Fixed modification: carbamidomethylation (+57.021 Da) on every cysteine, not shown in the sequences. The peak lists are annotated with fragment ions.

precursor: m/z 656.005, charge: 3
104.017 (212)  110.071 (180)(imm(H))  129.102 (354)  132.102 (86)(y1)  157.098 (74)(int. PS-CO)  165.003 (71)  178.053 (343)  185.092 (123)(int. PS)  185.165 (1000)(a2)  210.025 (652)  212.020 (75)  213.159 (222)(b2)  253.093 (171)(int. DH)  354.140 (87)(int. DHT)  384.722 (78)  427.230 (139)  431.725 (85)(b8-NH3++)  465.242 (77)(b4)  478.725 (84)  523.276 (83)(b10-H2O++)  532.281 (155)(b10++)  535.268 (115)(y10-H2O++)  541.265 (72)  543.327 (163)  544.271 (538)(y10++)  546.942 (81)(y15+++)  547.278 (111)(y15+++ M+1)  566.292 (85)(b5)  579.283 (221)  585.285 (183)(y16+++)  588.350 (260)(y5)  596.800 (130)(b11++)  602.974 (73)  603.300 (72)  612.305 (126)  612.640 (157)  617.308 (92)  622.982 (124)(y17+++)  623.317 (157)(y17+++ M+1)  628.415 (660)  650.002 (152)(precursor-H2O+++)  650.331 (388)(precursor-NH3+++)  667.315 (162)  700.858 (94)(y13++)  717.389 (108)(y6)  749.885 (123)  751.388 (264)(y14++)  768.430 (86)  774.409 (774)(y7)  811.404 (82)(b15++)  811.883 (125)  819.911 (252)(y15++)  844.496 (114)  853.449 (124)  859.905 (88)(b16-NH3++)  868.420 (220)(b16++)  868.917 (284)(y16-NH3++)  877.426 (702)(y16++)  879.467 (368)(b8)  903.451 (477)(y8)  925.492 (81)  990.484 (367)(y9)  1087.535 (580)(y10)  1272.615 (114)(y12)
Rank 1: VIDHTKGQPSEGESRNVL (prob. 0.99)
PTMs: none
Formula: C82H136N26O30
Monoisotopic mass: 1964.9916 Da
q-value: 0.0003
Source protein: Glutamine amidotransferase-like class 1 domain-containing protein 3, mitochondrial (GATD3, P0DPI2)
Protein's organism: Homo sapiens
Order not fixed by the main ion series: G7-Q8, S14-R15

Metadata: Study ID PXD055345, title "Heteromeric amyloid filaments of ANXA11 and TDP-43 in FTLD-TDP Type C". The sample was prepared from Homo sapiens. The sample: material: prefrontal cortex, sarkosyl-insoluble filament extract; clinical group: FTLD-TDP type C; extract: sarkosyl-insoluble, chymotrypsin digest; fraction: 1. Enzyme used for proteolysis: chymotrypsin. Mass spectrometer: Q Exactive Plus. Fragmentation method: HCD.